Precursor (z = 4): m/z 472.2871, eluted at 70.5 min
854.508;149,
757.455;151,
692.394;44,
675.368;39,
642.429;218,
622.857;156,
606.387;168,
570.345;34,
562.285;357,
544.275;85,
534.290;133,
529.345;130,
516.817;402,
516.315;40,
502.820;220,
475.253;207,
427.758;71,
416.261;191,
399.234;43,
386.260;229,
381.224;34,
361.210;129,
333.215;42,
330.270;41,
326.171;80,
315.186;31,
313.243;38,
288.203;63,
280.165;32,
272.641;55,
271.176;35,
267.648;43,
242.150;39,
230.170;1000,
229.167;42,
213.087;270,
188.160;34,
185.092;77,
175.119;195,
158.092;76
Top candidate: (tmt)-MNSIK(tmt)PDLIQLR
Confidence: 99%
Modified residues: a TMT 6/10/11-plex tag on the N-terminus and a TMT 6/10/11-plex tag on K5 | Error: -1.7 ppm | Share of listed intensity explained: 84% | Backbone bonds with an ion: 11 of 11 | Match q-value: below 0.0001 | Order not fixed by the main ion series: none
Explained peaks: 230.170 [cleaved tag] | 516.817 [b_5 2+] | 562.285 [b_3] | 213.087 [internal PD] | 642.429 [y_5] | 475.253 [b_2] | 175.119 [y_1] | 416.261 [y_3] | 606.387 [y_8 2+] | 622.857 [b_7 2+] | 757.455 [y_6] | 854.508 [y_7] | 534.290 [a_3] | 529.345 [y_4] | 361.210 [b_1] | 544.275 [b_3-H2O] | 326.171 [internal PDL] | 185.092 [internal PD-CO] | 158.092 [y_1-NH3] | 427.758 [y_7 2+] | 288.203 [y_2] | 399.234 [y_3-NH3] | 333.215 [a_1] | 675.368 [b_4] | 242.150 [internal IQ] | 271.176 [y_2-NH3] | 570.345 [internal K(tmt)PD]

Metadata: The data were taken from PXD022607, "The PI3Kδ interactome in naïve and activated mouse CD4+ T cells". Organism of origin: Mus musculus. Experimental condition: material: CD4+ T cell blasts; extract: streptavidin affinity purification; mixed: p110δ-AviTag vs control pull-down, unstimulated vs TCR-stimulated. Digestion protease: trypsin. Instrument: Q Exactive Plus, HCD.